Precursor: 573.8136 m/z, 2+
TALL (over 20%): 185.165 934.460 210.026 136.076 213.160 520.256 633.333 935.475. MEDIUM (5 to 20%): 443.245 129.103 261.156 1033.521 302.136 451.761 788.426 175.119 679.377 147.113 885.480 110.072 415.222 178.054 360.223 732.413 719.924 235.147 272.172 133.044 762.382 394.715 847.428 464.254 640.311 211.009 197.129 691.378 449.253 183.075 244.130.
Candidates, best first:
1. IVSDVLC[Carbamidomethyl]VNK (prob. 0.99)
Chemical formula: C49H87N13O16S | Precursor error: +1.0 ppm | Matched intensity: 56% | Backbone bonds with an ion: 9 of 9 | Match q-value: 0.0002
Fragment matches:
m/z 185.165: a2
m/z 934.460: y8
m/z 213.160: b2
m/z 520.256: y4
m/z 633.333: y5
m/z 129.103: y1-H2O
m/z 261.156: y2
m/z 1033.521: y9
m/z 302.136: internal-VSD
m/z 147.113: y1
m/z 415.222: b4
m/z 360.223: y3
m/z 732.413: y6
m/z 133.044: imm. C(cam)
m/z 847.428: y7
m/z 244.130: y2-NH3

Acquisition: Enzyme used for proteolysis: trypsin. Acquisition: HCD on Q Exactive.